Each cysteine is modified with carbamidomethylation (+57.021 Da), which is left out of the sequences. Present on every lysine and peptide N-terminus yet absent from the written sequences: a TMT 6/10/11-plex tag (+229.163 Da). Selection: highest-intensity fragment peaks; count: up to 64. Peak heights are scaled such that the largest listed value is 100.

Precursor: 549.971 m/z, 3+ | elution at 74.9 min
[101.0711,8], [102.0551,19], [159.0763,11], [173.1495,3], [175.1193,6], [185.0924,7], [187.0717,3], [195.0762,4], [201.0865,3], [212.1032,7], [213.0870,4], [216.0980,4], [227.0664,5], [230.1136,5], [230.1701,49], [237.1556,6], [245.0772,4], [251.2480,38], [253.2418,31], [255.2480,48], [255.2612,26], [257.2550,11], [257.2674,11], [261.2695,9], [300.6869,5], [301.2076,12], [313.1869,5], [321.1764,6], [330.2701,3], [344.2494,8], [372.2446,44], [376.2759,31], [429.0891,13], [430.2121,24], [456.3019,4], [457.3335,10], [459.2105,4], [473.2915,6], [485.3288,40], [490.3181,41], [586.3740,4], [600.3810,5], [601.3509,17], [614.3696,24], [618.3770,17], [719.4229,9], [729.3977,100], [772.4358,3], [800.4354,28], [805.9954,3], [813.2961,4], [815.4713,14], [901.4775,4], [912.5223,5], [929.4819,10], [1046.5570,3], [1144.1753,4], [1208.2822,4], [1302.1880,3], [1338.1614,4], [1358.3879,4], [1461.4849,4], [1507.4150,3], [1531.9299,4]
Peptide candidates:
#1 AAIEDAETQNK (near certain)
Modified residues: only the fixed ones
Molecular formula: C64[13C]8H120N16[15N]2O25
Monoisotopic mass: 1646.8881 Da
Matched intensity: 61%
Order not shown by the fragments: none
Fragment ions: 101.07 = imm. Q, 102.06 = imm. E, 159.08 = int DA-CO, 187.07 = int DA, 201.09 = int AE, 212.10 = int TQ-H2O, 227.07 = int ED-H2O, 230.11 = int TQ, 230.17 = tag ion, 245.08 = int ED, 301.21 = b1, 344.25 = a2, 372.24 = b2, 376.28 = y1, 457.33 = a3, 473.29 = y2-NH3, 485.33 = b3, 490.32 = y2, 586.37 = a4, 601.35 = y3-NH3, 614.37 = b4, 618.38 = y3, 719.42 = y4, 729.40 = b5, 772.44 = a6, 800.44 = b6, 901.48 = a7, 929.48 = b7

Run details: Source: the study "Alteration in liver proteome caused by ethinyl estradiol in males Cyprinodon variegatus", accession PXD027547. Taxon: Cyprinodon variegatus. Experimental condition: run type: fraction series; material: liver; sex: male; TMT mix: 5 ethinyl estradiol 100 ng/L pools and 5 solvent control (DMSO) pools; time: 7 days exposure. Enzyme: trypsin. The measurements were made on LTQ Orbitrap Elite.